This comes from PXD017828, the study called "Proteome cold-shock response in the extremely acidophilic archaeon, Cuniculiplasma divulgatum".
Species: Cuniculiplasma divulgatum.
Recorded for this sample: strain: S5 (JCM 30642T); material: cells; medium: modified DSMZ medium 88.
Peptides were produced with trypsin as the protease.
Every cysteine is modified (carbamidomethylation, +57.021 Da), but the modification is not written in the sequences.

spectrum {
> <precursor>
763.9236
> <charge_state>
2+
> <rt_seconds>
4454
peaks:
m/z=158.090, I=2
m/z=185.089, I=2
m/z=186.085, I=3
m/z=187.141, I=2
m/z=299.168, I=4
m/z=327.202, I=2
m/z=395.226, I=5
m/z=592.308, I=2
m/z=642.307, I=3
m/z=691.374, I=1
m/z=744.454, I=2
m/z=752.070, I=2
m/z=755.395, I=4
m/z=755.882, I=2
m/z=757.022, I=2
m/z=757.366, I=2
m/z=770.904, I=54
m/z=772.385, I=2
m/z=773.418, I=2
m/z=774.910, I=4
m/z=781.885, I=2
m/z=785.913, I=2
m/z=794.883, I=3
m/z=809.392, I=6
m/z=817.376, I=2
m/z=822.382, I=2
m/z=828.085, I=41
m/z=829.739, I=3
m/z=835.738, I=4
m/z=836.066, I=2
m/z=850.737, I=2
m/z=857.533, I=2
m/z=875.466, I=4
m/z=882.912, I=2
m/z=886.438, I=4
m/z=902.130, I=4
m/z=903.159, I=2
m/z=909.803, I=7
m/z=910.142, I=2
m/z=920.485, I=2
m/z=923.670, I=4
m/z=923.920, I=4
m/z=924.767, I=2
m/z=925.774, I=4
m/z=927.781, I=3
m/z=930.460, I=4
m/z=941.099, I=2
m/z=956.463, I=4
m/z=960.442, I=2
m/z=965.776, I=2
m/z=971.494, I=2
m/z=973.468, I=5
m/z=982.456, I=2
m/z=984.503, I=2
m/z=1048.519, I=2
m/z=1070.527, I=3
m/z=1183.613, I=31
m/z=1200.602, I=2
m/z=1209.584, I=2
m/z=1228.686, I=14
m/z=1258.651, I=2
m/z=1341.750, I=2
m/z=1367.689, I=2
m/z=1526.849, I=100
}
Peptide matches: {"NAINQELLEELLK": "90%"}
Elemental formula: C67H115N17O23 | Precursor error: -1.7 ppm | Share of listed intensity explained: 8% | Bonds covered: 4 of 12 | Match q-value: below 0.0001 | Residues whose order the peaks leave open: N1-A2, N4-E6, L8-K13
Labelled peaks: 158.09: a2 | 186.09: b2 | 299.17: b3 | 744.45: y6 | 755.40: precursor-NH3++ | 857.53: y7 | 1228.69: y10 | 1341.75: y11